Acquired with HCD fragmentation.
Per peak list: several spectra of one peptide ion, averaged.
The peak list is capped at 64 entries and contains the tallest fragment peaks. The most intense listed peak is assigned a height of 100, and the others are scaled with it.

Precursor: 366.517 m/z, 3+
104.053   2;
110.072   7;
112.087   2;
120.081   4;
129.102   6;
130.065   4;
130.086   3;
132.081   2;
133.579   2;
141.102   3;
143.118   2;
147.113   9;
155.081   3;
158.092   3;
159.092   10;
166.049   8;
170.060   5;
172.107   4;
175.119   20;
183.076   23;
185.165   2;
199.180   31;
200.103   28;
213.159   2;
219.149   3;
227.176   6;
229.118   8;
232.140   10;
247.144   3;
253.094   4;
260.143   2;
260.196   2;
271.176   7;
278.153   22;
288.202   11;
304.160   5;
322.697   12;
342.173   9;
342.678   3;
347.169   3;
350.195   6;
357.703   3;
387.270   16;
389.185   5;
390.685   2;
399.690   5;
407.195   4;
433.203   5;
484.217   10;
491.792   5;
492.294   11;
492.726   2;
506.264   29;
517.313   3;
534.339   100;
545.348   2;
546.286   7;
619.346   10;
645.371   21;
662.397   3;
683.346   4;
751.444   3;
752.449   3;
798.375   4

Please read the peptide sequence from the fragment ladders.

The precursor ion (m/z 366.517, charge 3+) has a neutral mass of 1096.529 Da.

y series, C-terminal end first, starting from the mass of water plus a proton (19.018):
y1 175.119: +156.101 = R
y2 304.160: +129.041 = E
y3 433.203: +129.043 = E
y4 546.286: +113.083 = L/I
y5 683.346: +137.060 = H
y6 798.375: +115.029 = D
Gap from the last y ion to MH+: 299.16 = a gap that could be L/I + W

Together the steps give {299.16}DHLEER, with each open stretch written as its mass. Any L could be I.

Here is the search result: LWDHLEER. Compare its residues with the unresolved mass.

Gap 299.16 -> LW (299.163)
Whole peptide: calculated 1096.530 Da, measured 1096.529.

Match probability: 99%
What each peak is:
175.119: y1 +R
304.160: y2 +E
433.203: y3 +E
546.286: y4 +L
683.346: y5 +H
342.173: y5++
798.375: y6 +D
399.690: y6++
492.726: y7++ +W
158.092: y1-NH3
390.685: y6-H2O++
484.217: y7-NH3++
110.072: imm. H
112.087: imm. R-NH3
159.092: imm. W
342.678: y5++ iso1